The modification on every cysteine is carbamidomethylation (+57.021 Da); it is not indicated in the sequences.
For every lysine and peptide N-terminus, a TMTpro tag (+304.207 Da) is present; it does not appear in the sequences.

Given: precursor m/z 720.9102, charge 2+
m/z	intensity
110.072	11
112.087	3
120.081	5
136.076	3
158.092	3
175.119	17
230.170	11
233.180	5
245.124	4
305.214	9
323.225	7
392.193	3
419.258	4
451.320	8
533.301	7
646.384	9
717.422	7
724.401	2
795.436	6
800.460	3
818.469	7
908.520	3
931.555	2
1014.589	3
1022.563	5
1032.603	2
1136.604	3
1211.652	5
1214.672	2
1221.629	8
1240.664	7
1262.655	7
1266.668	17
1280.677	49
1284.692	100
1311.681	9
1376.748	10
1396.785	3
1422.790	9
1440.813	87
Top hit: NNIATLTFSR (0.99)
PTMs: only the fixed ones
Elemental formula: C57[13C]7H106N16[15N]2O19
Intensity explained: 41%
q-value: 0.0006
Protein: Titin (TTN, A0A9F5I8Y1)
Matched peaks: prec 1440.813, y1 175.119, b3 646.384, tag ion 305.214, b4 717.422, b2 533.301, b5 818.469, y7 795.436, imm. F 120.081, y9 1022.563, y2-17 245.124, b1 419.258, b5-18 800.460, y8 908.520, y1-17 158.092, y3-17 392.193, imm. R-17 112.087, b7-18 1014.589, b7 1032.603, y6 724.401, b6 931.555

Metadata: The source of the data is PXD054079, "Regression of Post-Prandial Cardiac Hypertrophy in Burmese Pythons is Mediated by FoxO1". The analysed material came from Python bivittatus. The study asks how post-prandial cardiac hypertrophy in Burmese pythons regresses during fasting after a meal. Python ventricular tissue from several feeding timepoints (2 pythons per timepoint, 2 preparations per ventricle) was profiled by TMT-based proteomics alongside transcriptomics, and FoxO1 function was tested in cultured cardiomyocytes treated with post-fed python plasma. Sample conditions: material: heart ventricle tissue; mixed: pooled feeding timepoints (TMT multiplex). enzyme=trypsin. Spectra from Q Exactive HF-X. Where isotope peaks gave a fragment's charge, it was converted to its singly charged m/z.